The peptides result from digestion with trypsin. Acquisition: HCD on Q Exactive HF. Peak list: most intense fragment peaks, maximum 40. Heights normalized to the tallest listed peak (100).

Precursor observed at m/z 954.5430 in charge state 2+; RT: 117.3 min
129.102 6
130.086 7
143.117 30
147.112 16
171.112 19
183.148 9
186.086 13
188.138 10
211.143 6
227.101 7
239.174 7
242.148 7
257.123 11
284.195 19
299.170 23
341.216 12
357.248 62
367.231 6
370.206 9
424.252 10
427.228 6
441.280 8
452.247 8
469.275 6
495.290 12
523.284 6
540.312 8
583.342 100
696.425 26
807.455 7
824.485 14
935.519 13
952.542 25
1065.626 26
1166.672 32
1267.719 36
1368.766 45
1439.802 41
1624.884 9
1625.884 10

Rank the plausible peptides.
GLLGQATTTLQQLPEPIK
Certainty: firm

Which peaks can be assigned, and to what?
y1 147.112, y3 357.248, y5 583.342, y6 696.425, y7 824.485, y8 952.542, y9 1065.626, y10 1166.672, y11 1267.719, y12 1368.766, y13 1439.802, y15 1624.884, b2 171.112, b3 284.195, b4 341.216, b5 469.275, b6 540.312, y1-H2O 129.102, y1-NH3 130.086, y7-NH3 807.455, y8-NH3 935.519, b5-NH3 452.247, b6-NH3 523.284, a2 143.117, a5 441.280, internal-LP-CO 183.148, internal-GQ 186.086, internal-LP 211.143, internal-PE 227.101, internal-LQ 242.148, internal-QQ 257.123, internal-LGQ 299.170, internal-LQQ 370.206, y15 iso1 1625.884

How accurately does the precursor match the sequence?
The error is -0.7 ppm, given a calculated m/z of 954.5437.

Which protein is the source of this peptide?
Probable plastid-lipid-associated protein 9, chloroplastic (PAP9, Q9M2P7, Arabidopsis thaliana), residues 228 to 245 (shared; other genes: 2).

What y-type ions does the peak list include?
y1, y3, y5, y6, y7, y8, y9, y10, y11, y12, y13 and y15.